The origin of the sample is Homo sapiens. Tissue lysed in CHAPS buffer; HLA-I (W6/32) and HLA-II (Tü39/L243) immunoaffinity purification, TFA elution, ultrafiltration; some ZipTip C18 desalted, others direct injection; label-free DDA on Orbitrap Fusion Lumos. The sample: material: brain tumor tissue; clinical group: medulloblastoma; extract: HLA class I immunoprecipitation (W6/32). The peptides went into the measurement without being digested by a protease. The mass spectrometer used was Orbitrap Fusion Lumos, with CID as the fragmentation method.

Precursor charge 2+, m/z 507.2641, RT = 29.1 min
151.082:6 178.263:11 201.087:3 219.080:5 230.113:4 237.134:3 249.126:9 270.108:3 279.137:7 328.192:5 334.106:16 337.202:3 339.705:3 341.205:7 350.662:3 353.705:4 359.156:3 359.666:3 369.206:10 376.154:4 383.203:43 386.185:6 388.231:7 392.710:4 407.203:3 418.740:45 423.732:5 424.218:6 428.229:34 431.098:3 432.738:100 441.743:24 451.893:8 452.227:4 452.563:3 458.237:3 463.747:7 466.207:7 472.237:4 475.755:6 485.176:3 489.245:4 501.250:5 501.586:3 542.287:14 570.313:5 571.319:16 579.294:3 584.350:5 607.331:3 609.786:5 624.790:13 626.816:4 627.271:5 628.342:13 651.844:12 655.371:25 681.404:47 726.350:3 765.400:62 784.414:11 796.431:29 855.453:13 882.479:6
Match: SAAELRHVM (99%)
Elemental formula: C42H72N14O13S
Precursor error: +1.2 ppm
Share of listed intensity explained: 49%
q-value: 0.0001
Observed mass: 1012.514 Da
Order not shown by the fragments: none
Interpreted peaks: 249.126 is y2; 386.185 is y3; 542.287 is y4; 655.371 is y5; 328.192 is y5 2+; 784.414 is y6; 392.710 is y6 2+; 855.453 is y7; 428.229 is y7 2+; 463.747 is y8 2+; 230.113 is b3; 359.156 is b4; 472.237 is b5; 628.342 is b6; 765.400 is b7; 383.203 is b7 2+; 432.738 is b8 2+; 423.732 is b8-H2O 2+; 201.087 is internal AE; 237.134 is internal HV
Further peaks fit a co-eluting peptide: AM(+15.99)DPPVVNR (2+), giving 219.080 is b2; 334.106 is b3; 388.231 is y3; 584.350 is y5; 681.404 is y6; 726.350 is b7; 796.431 is y7